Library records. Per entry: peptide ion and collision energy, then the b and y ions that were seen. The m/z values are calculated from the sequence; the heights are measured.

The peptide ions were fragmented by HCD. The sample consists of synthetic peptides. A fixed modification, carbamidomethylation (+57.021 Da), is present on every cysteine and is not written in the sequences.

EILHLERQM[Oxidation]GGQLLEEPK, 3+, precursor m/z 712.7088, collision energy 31
<pre>
147.113 → 88 y1
243.134 → 313 b2
244.166 → 999 y2
373.208 → 64 y3
446.256 → 8 b7²⁺
493.277 → 141 b4
502.251 → 74 y4
510.285 → 16 b8²⁺
583.803 → 108 b9²⁺
606.361 → 61 b5
612.314 → 9 b10²⁺
615.335 → 49 y5
640.824 → 70 b11²⁺
701.361 → 84 y12²⁺
704.854 → 226 b12²⁺
728.419 → 43 y6
735.404 → 31 b6
761.396 → 213 b13²⁺
765.883 → 223 y13²⁺
817.938 → 71 b14²⁺
822.425 → 380 y14²⁺
856.477 → 15 y7
882.459 → 98 b15²⁺
890.954 → 318 y15²⁺
946.980 → 70 b16²⁺
947.496 → 273 y16²⁺
970.520 → 31 y9
</pre>

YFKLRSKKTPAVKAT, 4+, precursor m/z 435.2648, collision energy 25
<pre>
120.066 → 206 y1
191.103 → 60 y2
293.682 → 999 y6²⁺
311.139 → 96 b2
319.198 → 74 y3
344.205 → 141 y7²⁺
351.219 → 95 b8³⁺
354.713 → 26 b5²⁺
384.901 → 455 b9³⁺
398.229 → 8 b6²⁺
408.253 → 36 y8²⁺
417.252 → 128 b10³⁺
418.266 → 161 y4
433.942 → 104 y12³⁺
439.234 → 6 b3
440.931 → 218 b11³⁺
472.300 → 8 y9²⁺
473.954 → 40 b12³⁺
476.640 → 833 y13³⁺
489.303 → 141 y5
515.816 → 15 y10²⁺
516.652 → 81 b13³⁺
525.663 → 812 y14³⁺
526.324 → 761 b8²⁺
540.331 → 289 b14³⁺
576.848 → 256 b9²⁺
586.356 → 272 y6
650.409 → 11 y12²⁺
660.893 → 11 b11²⁺
687.404 → 25 y7
710.427 → 73 b12²⁺
714.456 → 11 y13²⁺
774.475 → 6 b13²⁺
923.546 → 27 b7
</pre>

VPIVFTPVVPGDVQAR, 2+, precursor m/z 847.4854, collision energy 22
<pre>
197.128 → 40 b2
310.213 → 133 b3
374.215 → 9 y3
409.281 → 222 b4
473.283 → 48 y4
519.291 → 39 y10²⁺
556.349 → 201 b5
569.814 → 11 y11²⁺
657.397 → 563 b6
692.883 → 30 y13²⁺
742.384 → 332 y7
749.425 → 11 y14²⁺
754.450 → 13 b7
797.951 → 102 y15²⁺
841.453 → 52 y8
853.518 → 52 b8
940.521 → 12 y9
952.587 → 221 b9
1037.574 → 999 y10
1138.621 → 306 y11
1221.688 → 14 b12
1285.690 → 222 y12
1384.758 → 62 y13
1497.842 → 9 y14
</pre>

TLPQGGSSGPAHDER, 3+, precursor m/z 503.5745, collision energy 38
<pre>
175.119 → 303 y1
215.139 → 139 b2
278.627 → 171 y4²⁺
304.162 → 999 y2
362.672 → 227 y6²⁺
391.183 → 230 y7²⁺
419.188 → 242 y3
434.699 → 170 y8²⁺
506.726 → 79 y10²⁺
535.237 → 238 y11²⁺
556.247 → 372 y4
599.266 → 43 y12²⁺
627.284 → 220 y5
647.792 → 54 y13²⁺
724.337 → 374 y6
781.359 → 343 y7
868.391 → 166 y8
955.423 → 65 y9
1012.444 → 71 y10
1069.466 → 377 y11
1197.524 → 46 y12
</pre>

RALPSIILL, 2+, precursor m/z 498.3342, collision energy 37
<pre>
132.102 → 74 y1
219.645 → 4 b4²⁺
228.146 → 8 b2
245.186 → 192 y2
263.161 → 6 b5²⁺
341.230 → 35 b3
438.282 → 2 b4
525.314 → 305 b5
638.398 → 999 b6
751.482 → 504 b7
864.567 → 43 b8
</pre>

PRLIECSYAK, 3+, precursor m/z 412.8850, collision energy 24
<pre>
147.113 → 218 y1
184.126 → 68 b3²⁺
218.150 → 253 y2
234.626 → 17 y4²⁺
240.668 → 178 b4²⁺
254.161 → 226 b2
305.190 → 559 b5²⁺
314.642 → 155 y5²⁺
367.245 → 486 b3
379.163 → 20 y6²⁺
381.213 → 279 y3
385.205 → 206 b6²⁺
428.721 → 26 b7²⁺
468.245 → 670 y4
480.329 → 622 b4
570.298 → 129 y9²⁺
609.372 → 500 b5
628.276 → 999 y5
757.319 → 455 y6
769.403 → 27 b6
856.435 → 77 b7
1019.498 → 14 b8
</pre>

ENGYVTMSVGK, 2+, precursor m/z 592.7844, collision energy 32
<pre>
147.113 → 177 y1
204.134 → 328 y2
244.093 → 86 b2
301.114 → 107 b3
303.203 → 180 y3
390.235 → 284 y4
464.178 → 26 b4
521.275 → 197 y5
622.323 → 999 y6
721.391 → 798 y7
884.455 → 113 y8
941.476 → 257 y9
</pre>

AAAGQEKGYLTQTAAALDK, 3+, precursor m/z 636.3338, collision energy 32
<pre>
136.074 → 482 imm(Y)
143.081 → 651 b2
147.113 → 447 y1
214.119 → 198 b3
262.140 → 370 y2
271.140 → 73 b4
375.224 → 279 y3
399.199 → 63 b5
446.261 → 346 y4
517.298 → 480 y5
588.335 → 535 y6
689.383 → 999 y7
690.380 → 430 y13²⁺
713.358 → 112 b8
817.441 → 508 y8
847.441 → 331 y16²⁺
876.421 → 352 b9
882.960 → 240 y17²⁺
918.479 → 675 y18²⁺
918.489 → 675 y9
989.505 → 156 b10
1031.573 → 132 y10
1251.658 → 283 y12
</pre>